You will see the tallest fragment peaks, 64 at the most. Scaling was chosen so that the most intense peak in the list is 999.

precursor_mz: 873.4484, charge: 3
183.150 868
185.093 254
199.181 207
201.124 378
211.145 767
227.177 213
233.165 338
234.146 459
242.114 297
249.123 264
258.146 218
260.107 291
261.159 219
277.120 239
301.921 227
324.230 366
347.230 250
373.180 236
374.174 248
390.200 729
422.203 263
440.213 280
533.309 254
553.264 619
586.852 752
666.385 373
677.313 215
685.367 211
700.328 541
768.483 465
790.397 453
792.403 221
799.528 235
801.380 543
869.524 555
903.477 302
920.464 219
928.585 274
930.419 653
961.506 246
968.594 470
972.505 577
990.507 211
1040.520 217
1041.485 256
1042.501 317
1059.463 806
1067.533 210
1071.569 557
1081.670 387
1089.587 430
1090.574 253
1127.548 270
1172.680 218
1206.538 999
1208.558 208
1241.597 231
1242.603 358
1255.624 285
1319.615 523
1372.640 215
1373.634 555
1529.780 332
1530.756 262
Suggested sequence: LGAGFAC(+57.02)LLSVPILFEETFYNEK
Est. probability: 99%
Next best: n/a
Molecular formula: C123H184N26O35S | Monoisotopic mass: 2617.3138 Da | Error: +3.6 ppm | Source protein: Ankyrin repeat domain-containing protein 27 (ANKRD27, Q96NW4) | Location: 82-104 | Taxon: Homo sapiens | Stretches of unproven order: L1-C7, P12-I13, N21-K23
Peak annotations: y3 at 390.20, y4 at 553.26, y5 at 700.33, y6 at 801.38, y7 at 930.42, y8 at 1059.46, y9 at 1206.54, y10 at 1319.62, y12 at 1529.78, b7 at 677.31, b8 at 790.40, b9 at 903.48, b10 at 990.51, b11 at 1089.59, y2-H2O at 258.15, b10-H2O at 972.51, b11-H2O at 1071.57, int(PIL) at 324.23

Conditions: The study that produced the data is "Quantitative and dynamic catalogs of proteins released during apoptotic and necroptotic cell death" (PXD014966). Organism(s): Homo sapiens. Recorded for this sample: time: 7 h; method: label-free. Digestion enzyme: trypsin. Note that fragmentation was by HCD.